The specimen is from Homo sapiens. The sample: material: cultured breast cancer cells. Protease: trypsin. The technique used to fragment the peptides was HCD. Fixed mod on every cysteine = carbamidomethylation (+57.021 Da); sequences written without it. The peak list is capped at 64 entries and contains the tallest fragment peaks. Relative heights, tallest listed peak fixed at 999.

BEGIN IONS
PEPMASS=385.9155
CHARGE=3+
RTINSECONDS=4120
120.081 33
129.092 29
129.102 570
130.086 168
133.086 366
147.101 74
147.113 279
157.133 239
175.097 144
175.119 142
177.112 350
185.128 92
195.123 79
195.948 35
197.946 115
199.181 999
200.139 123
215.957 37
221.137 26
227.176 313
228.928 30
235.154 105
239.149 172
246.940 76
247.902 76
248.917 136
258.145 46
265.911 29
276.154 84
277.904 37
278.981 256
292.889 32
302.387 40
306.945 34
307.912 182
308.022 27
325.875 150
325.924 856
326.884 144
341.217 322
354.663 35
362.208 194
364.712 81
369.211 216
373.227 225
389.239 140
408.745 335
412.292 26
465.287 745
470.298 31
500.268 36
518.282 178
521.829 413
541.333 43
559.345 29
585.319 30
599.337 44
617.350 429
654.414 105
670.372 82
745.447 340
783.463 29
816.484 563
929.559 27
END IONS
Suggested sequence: ILLAKVELEK (prob. 99%)
PTMs: none | Chemical formula: C54H98N12O15 | Precursor mass error: -2.4 ppm | Backbone bonds with an ion: 9 of 9 | From protein: Rho-associated protein kinase 2 (ROCK2, O75116) | Position in protein: 660-669 | Measured neutral mass: 1154.725 Da | Order not fixed by the main ion series: none
Matched peaks:
| m/z | ion |
|---|---|
| 129.102 | y1-H2O |
| 130.086 | y1-NH3 |
| 147.113 | y1 |
| 157.133 | int(LA-CO) |
| 185.128 | int(LA) |
| 195.123 | y3^2+ |
| 199.181 | a2 |
| 200.139 | int(AK) |
| 227.176 | b2 |
| 258.145 | y2-H2O |
| 276.154 | y2 |
| 364.712 | y6-NH3^2+ |
| 373.227 | y6^2+ |
| 389.239 | y3 |
| 408.745 | y7^2+ |
| 412.292 | int(LAKV) |
| 465.287 | y8^2+ |
| 470.298 | int(KVEL) |
| 500.268 | y4-H2O |
| 518.282 | y4 |
| 521.829 | y9^2+ |
| 599.337 | y5-H2O |
| 617.350 | y5 |
| 745.447 | y6 |
| 816.484 | y7 |
| 929.559 | y8 |